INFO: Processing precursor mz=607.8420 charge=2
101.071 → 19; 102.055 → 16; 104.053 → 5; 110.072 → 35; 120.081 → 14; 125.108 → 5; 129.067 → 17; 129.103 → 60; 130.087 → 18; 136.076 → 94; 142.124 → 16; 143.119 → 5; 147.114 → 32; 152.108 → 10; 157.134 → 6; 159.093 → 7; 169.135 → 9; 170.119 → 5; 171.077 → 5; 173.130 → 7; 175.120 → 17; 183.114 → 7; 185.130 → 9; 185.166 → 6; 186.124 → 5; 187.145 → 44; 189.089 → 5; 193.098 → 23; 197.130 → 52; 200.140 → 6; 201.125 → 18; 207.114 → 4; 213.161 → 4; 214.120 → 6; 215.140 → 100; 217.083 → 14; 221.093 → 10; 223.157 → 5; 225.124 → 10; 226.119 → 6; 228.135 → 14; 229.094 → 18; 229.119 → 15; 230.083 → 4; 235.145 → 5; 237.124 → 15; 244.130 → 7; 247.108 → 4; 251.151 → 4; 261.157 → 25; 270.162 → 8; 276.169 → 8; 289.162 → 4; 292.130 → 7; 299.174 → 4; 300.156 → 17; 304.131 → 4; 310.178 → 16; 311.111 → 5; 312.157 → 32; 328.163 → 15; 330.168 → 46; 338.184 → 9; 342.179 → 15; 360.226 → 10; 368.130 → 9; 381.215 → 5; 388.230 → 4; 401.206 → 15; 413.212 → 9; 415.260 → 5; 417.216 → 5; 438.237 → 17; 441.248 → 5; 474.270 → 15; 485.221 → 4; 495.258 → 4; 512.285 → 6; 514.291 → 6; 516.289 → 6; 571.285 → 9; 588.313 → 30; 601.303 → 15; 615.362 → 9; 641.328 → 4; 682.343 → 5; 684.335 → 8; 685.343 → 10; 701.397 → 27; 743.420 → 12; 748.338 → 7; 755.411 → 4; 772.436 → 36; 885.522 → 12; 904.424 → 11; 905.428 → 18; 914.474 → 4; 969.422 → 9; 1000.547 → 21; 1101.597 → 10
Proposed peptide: LTDLAINNVNK, 0.50; or LTDLALNNVNK, 0.50
Mass alone cannot separate the I and L versions.
Observed mass: 1213.669 Da
Interpreted peaks for the leading candidate:
y1 147.114
y2 261.157
y3 360.226
y4 474.270
y5 588.313
y6 701.397
y7 772.436
y8 885.522
y9 1000.547
y10 1101.597
b2 215.140
b3 330.168
b5 514.291
y1-H2O 129.103
y1-NH3 130.087
y2-NH3 244.130
y5-NH3 571.285
y7-NH3 755.411
b2-H2O 197.130
b3-H2O 312.157
a2 187.145
int AIN 299.174
int DLA 300.156
int NNV 328.163
int INN 342.179
int TDLA 401.206
int INNV 441.248

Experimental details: Re-analysis of ten public label-free fecal metaproteomics datasets from healthy adults across several countries, aiming to define core and variable gut microbial functions and taxon contributions to metabolic pathways. Results are rank-based or averaged across datasets because preparation and analytical methods differ. Recorded for this sample: organism: human gut metagenome; material: feces; clinical group: healthy. Digestion enzyme: trypsin. MS2 spectra: HCD, acquired on orbitrap.